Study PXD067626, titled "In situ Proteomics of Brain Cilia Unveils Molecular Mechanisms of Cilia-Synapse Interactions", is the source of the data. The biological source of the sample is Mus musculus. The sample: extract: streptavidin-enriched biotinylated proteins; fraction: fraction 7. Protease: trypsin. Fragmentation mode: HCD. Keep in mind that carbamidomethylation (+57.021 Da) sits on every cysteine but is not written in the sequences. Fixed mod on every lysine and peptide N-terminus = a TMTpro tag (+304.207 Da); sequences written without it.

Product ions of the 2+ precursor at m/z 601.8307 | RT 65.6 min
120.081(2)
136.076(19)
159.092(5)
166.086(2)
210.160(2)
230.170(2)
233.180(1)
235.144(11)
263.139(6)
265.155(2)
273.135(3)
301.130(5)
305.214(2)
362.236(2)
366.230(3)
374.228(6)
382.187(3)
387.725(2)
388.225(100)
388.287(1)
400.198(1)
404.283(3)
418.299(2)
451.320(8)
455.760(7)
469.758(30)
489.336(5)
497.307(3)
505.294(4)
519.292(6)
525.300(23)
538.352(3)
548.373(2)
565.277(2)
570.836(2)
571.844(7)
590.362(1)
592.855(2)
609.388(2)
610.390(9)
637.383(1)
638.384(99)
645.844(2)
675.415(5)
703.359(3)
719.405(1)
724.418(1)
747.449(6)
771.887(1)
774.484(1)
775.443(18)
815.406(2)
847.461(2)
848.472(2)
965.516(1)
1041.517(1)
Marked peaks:
y1: 166.09
y2: 265.16
y4: 565.28
b1: 362.24
b2: 525.30
b3: 638.38
b4: 775.44
b4++: 388.23
b5++: 469.76
b6++: 519.29
a2: 497.31
a3: 610.39
a4: 747.45
internal YV-CO: 235.14
internal YV: 263.14
internal HY-CO: 273.14
internal HY: 301.13
internal HYV: 400.20
imm. F: 120.08
imm. Y: 136.08
cleaved tag: 305.21
Proposed sequence: GYLHYVF (50%); else GYIHYVF (50%)
Mass alone cannot separate the I and L versions.
Precursor neutral mass: 1201.647 Da